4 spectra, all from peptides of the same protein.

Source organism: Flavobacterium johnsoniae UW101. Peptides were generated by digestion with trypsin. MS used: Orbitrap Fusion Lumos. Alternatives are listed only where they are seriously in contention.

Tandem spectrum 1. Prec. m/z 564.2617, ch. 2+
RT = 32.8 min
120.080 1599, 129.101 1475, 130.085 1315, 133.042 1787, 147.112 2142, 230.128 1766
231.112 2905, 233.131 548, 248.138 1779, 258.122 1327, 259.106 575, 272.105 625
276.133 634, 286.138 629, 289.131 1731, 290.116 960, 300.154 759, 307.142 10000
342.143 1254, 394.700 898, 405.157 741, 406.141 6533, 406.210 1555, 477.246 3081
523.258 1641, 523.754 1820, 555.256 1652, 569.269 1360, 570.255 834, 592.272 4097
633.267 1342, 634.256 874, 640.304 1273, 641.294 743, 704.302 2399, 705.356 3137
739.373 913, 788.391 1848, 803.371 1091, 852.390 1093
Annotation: 147.112 -> y1, 307.142 -> y2, 406.210 -> y3, 477.246 -> y4, 592.272 -> y5, 705.356 -> y6, 852.390 -> y7, 276.133 -> b2, 129.101 -> y1-H2O, 130.085 -> y1-NH3, 289.131 -> y2-H2O, 290.116 -> y2-NH3, 788.391 -> y7-CH4SO, 258.122 -> b2-H2O, 259.106 -> b2-NH3, 405.157 -> b3-H2O, 406.141 -> b3-NH3, 633.267 -> b5-H2O, 634.256 -> b5-NH3, 704.302 -> b6-H2O, 803.371 -> b7-H2O, 248.138 -> a2, 555.256 -> prec-H2O++, 286.138 -> internal-DAV, 300.154 -> internal-LDA, 120.080 -> imm F, 133.042 -> imm C(cam)
Likeliest peptide: QFM[+15.9949]LDAVC[+57.0215]K
Reliability: confident
Alternatives: none

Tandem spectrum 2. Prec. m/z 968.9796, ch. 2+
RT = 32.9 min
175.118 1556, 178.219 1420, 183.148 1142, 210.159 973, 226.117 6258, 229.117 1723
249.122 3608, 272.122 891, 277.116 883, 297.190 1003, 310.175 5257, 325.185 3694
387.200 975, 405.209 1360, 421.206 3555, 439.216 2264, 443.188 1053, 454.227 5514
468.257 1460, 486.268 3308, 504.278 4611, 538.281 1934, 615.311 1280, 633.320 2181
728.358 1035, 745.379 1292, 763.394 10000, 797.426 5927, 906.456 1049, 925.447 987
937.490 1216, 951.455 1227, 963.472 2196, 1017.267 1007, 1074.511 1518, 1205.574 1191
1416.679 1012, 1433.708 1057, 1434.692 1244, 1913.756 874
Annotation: 310.175 -> y2, 439.216 -> y3, 538.281 -> y4, 763.394 -> y6, 906.456 -> y7, 963.472 -> y8, 1205.574 -> y10, 277.116 -> b2, 405.209 -> b3, 504.278 -> b4, 633.320 -> b5, 421.206 -> y3-H2O, 745.379 -> y6-H2O, 1074.511 -> y9-NH3, 387.200 -> b3-H2O, 486.268 -> b4-H2O, 615.311 -> b5-H2O, 249.122 -> a2, 226.117 -> internal-PQ, 229.117 -> internal-VE, 325.185 -> internal-PQV, 443.188 -> internal-NQGE[+14.0157], 454.227 -> internal-PQVE
Likeliest peptide: EFKVEVNQGE[+14.0157]PQVEYK
Reliability: probable
Alternatives: none

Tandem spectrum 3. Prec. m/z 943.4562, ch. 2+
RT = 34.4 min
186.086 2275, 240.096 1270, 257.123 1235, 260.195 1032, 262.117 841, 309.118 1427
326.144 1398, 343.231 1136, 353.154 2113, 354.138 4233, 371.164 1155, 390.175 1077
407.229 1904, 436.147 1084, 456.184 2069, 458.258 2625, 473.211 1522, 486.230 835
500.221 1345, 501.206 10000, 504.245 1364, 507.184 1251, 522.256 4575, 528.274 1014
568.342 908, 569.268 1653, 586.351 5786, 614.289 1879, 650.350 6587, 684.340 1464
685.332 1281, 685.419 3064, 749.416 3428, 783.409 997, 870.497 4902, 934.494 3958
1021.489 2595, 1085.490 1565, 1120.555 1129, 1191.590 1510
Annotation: 260.195 -> y2, 407.229 -> y3, 522.256 -> y4, 650.350 -> y5, 749.416 -> y6, 934.494 -> y8, 1085.490 -> y9, 186.086 -> b2, 257.123 -> b3, 371.164 -> b4, 343.231 -> y3-CH4SO, 458.258 -> y4-CH4SO, 504.245 -> y4-H2O, 586.351 -> y5-CH4SO, 685.419 -> y6-CH4SO, 870.497 -> y8-CH4SO, 1021.489 -> y9-CH4SO, 1120.555 -> y10-CH4SO, 1191.590 -> y11-CH4SO, 240.096 -> b3-NH3, 353.154 -> b4-H2O, 354.138 -> b4-NH3, 500.221 -> b5-H2O, 501.206 -> b5-NH3, 614.289 -> b6-NH3, 684.340 -> b7-H2O, 685.332 -> b7-NH3, 783.409 -> b8-H2O, 262.117 -> internal-NF, 390.175 -> internal-GANF, 436.147 -> internal-VC[+47.9847]GQ
Likeliest peptide: QGANFLAVC[+47.9847]GQVKDM[+15.9949]LK
Reliability: probable
Alternatives: none

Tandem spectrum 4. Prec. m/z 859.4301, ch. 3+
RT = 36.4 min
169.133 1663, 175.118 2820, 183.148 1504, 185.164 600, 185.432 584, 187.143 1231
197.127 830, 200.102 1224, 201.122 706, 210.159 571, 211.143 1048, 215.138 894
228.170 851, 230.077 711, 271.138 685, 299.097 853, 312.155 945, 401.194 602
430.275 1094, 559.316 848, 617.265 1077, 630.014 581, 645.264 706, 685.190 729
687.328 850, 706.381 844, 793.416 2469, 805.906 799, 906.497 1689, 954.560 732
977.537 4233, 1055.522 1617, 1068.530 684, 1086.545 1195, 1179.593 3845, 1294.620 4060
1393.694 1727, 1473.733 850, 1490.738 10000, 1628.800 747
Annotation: 175.118 -> y1, 430.275 -> y4, 559.316 -> y5, 706.381 -> y6, 793.416 -> y7, 906.497 -> y8, 977.537 -> y9, 1179.593 -> y11, 1294.620 -> y12, 1393.694 -> y13, 1490.738 -> y14, 228.170 -> b2, 1086.545 -> b10, 210.159 -> b2-H2O, 211.143 -> b2-NH3, 1068.530 -> b10-H2O, 169.133 -> internal-PV-CO, 187.143 -> internal-TL-CO, 197.127 -> internal-PV, 201.122 -> internal-VT, 215.138 -> internal-TL, 312.155 -> internal-PVD
Likeliest peptide: KVTLTDGSFHPVDSDALSFELAAR
Reliability: confident
Alternatives: none

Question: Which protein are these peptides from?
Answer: Elongation factor G (fusA, A5FMY3).

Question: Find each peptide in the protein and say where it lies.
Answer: QGANFLAVCGQVKDMLK (151-167), QFMLDAVCK (281-289), EFKVEVNQGEPQVEYK (487-502), KVTLTDGSFHPVDSDALSFELAAR (587-610).

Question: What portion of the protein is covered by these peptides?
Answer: Coverage 9% (66/718 residues).